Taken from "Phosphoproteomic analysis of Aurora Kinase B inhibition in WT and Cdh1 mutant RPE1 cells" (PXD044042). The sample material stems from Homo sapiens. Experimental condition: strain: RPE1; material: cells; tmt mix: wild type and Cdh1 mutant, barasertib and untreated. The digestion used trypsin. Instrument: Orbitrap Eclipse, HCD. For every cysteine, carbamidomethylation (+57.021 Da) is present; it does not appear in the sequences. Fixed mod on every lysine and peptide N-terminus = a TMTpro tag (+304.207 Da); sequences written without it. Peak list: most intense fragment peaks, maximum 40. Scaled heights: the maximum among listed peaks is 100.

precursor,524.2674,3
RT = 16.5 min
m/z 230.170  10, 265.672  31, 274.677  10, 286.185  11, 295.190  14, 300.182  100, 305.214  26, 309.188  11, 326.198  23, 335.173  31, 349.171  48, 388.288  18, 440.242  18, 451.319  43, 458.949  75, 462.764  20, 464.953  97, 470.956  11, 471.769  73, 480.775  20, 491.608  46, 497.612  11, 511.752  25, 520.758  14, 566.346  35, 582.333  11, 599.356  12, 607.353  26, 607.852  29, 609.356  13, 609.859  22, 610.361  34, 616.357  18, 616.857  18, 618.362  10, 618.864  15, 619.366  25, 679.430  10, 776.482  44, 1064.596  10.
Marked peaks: 451.319 is y(1) | 566.346 is y(2) | 679.430 is y(3) | 776.482 is y(4) | 274.677 is y(2)-H2O++ | 265.672 is b(2)-H3PO4++ | 349.171 is b(3)-H3PO4++ | 511.752 is b(6)-H3PO4++ | 491.608 is p-H3PO4+++ | 305.214 is intact tag
Candidate sequences: {"S[Phospho]RS[Phospho]PLDK": 0.99}
Modified residues: phosphorylation on S1 and phosphorylation on S3
Explained intensity: 28%
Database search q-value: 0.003
Protein: RNA-binding protein 15 (RBM15, Q96T37)
Protein positions: 257-263
Residues the ladder does not order: S1-S3